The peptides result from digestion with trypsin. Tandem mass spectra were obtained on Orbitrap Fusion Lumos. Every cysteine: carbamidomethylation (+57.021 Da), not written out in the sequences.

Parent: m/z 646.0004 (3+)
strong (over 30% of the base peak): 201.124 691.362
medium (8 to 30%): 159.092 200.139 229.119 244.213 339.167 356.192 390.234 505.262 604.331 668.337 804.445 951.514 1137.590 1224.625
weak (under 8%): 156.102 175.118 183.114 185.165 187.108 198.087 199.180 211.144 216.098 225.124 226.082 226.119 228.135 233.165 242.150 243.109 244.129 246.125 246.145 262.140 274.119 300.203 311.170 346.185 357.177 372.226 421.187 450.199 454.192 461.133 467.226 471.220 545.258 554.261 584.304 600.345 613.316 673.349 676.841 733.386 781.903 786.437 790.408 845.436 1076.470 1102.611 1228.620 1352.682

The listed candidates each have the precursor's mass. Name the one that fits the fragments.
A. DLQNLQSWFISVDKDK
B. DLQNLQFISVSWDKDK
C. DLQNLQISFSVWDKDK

A, namely DLQNLQSWFISVDKDK.

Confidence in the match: confident, 99%
Peak labels: 201.124 a2; 691.362 y6; 951.514 y8; 804.445 y7; 159.092 imm. W; 200.139 int(NL-CO); 1224.625 y10; 229.119 b2; 505.262 y4; 668.337 y11-NH3(2+); 339.167 b3-H2O; 390.234 y3; 356.192 int(LQN); 604.331 y5; 1137.590 y9; 262.140 y2; 243.109 int(QN); 357.177 b3; 228.135 int(NL); 244.129 y2-H2O; 845.436 y14-H2O(2+); 584.304 b5; 790.408 y13(2+); 471.220 b4; 242.150 int(LQ); 198.087 int(QS-H2O); 1352.682 y11; 216.098 int(QS); 781.903 y13-NH3(2+); 786.437 y7-H2O; 346.185 y6(2+); 372.226 y3-H2O; 274.119 int(SW); 733.386 y12(2+); 421.187 int(SWF); 246.125 int(SW-CO); 676.841 y11(2+); 187.108 y3-NH3(2+); 454.192 b4-NH3; 673.349 y6-H2O